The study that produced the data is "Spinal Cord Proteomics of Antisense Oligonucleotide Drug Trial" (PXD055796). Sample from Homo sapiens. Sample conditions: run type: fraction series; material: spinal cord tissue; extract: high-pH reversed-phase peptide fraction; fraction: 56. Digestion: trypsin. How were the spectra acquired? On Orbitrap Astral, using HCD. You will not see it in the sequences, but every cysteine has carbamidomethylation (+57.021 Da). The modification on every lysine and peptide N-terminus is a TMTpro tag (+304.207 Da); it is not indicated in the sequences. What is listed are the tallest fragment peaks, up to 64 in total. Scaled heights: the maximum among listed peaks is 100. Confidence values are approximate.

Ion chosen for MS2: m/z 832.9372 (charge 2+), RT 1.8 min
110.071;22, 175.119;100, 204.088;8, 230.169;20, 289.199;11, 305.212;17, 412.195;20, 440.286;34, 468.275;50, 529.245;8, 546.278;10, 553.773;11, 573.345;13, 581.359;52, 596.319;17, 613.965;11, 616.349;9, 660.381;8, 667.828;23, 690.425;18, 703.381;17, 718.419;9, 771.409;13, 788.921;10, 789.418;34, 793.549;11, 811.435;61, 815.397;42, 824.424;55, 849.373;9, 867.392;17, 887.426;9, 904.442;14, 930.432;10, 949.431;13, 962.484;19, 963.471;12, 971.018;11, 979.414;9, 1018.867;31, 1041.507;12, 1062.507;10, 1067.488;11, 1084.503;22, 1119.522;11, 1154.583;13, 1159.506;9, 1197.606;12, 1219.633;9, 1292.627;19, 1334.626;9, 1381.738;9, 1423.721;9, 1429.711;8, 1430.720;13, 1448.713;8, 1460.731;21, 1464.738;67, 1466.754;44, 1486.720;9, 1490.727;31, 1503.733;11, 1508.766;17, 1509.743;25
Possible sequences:
  YLHDESGLNR[+0.9840]R (prob. 80%)
  YLHDESGLN[+0.9840]RR (prob. 15%)
The site of the modification is ambiguous.
Fragment matches (top candidate): {"y1": 175.12, "p-17^2+": 824.42, "b2": 581.36, "b1": 468.28, "y7-17": 815.40, "a1": 440.29, "Imm-H": 110.07, "y9": 1084.50, "b5": 962.48, "a3": 690.43, "y6": 703.38, "cleaved tag": 305.21, "y10": 1197.61, "y9-17": 1067.49, "b7^2+": 553.77, "y8-17": 930.43, "y5": 616.35, "b3": 718.42, "b8": 1219.63}